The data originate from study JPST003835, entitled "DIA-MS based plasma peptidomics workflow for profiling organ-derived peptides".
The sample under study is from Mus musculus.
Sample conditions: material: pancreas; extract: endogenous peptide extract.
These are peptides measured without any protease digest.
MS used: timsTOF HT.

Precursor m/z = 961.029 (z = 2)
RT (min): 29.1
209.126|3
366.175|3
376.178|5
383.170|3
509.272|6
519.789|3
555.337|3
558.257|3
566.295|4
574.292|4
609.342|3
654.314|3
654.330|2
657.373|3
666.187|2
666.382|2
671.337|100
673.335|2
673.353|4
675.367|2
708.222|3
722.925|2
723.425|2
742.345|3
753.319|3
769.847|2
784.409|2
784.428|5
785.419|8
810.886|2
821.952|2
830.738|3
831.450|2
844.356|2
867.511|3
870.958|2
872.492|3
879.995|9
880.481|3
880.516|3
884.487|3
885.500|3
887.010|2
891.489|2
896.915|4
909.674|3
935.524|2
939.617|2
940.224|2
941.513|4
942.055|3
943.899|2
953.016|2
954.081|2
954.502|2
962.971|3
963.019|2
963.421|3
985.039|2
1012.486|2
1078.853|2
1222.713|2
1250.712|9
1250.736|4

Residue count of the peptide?
Residues: 19.

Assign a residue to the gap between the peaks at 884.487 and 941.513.
gap=57.026; residue=glycine (G); residue mass=57.021

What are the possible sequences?
* LVRSSNNLGPVLPPTNVGS | 99%

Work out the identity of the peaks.
376.18,y4
574.29,y6 +PT
671.34,y7 +P
784.43,y8 +L
657.37,b6
884.49,b8 +NL
941.51,b9 +G
519.79,b10^2 +P
1250.71,b12 +VL
722.93,b14^2 +PP
880.00,b17^2 +TNV
654.31,y7-17
821.95,b16-17^2
509.27,int. PPTNV
566.30,int. PPTNVG
723.43,b14^2+i

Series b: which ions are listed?
b6, b8, b9, b10, b12, b14 and b17.

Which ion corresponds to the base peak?
That's y7 at m/z 671.337, in other words the last 7 residues (PPTNVGS), charge 1+.